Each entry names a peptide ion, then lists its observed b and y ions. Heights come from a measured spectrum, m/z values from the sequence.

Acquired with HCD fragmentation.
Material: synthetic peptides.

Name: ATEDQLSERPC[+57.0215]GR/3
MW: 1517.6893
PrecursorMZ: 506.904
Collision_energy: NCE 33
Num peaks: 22
173.092 15 b2
175.119 5 y1
232.140 2 y2
245.116 1 y4²⁺
302.135 1 b3
323.166 10 y5²⁺
387.687 4 y6²⁺
392.171 1 y3
417.162 1 b4
431.203 31 y7²⁺
487.745 24 y8²⁺
489.224 16 y4
545.220 1 b5
551.775 61 y9²⁺
609.288 74 y10²⁺
645.325 2 y5
658.304 1 b6
673.810 100 y11²⁺
724.333 24 y12²⁺
774.368 1 y6
861.400 1 y7
974.484 1 y8

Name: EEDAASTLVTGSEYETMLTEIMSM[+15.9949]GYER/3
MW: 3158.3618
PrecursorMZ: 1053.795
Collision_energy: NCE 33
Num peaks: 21
175.119 60 y1
259.092 12 b2
304.162 37 y2
374.119 17 b3
445.157 15 b4
467.225 18 y3
516.194 37 b5
524.246 67 y4
671.282 23 y5
704.273 11 b7
758.314 83 y6
817.357 23 b8
889.354 100 y7
916.426 32 b9
1002.438 64 y8
1017.474 13 b10
1131.481 57 y9
1232.529 76 y10
1345.613 40 y11
1476.653 23 y12
1577.701 12 y13

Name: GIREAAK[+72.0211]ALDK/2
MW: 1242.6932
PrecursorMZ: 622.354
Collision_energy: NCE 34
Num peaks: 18
147.113 72 y1
171.113 6 b2
262.140 86 y2
327.214 10 b3
375.224 32 y3
399.727 28 b7²⁺
435.246 16 b8²⁺
446.261 25 y4
527.294 8 b5
598.331 22 b6
646.377 5 y5
717.414 9 y6
788.451 9 y7
798.447 59 b7
869.484 100 b8
917.494 9 y8
982.568 52 b9
1097.595 88 b10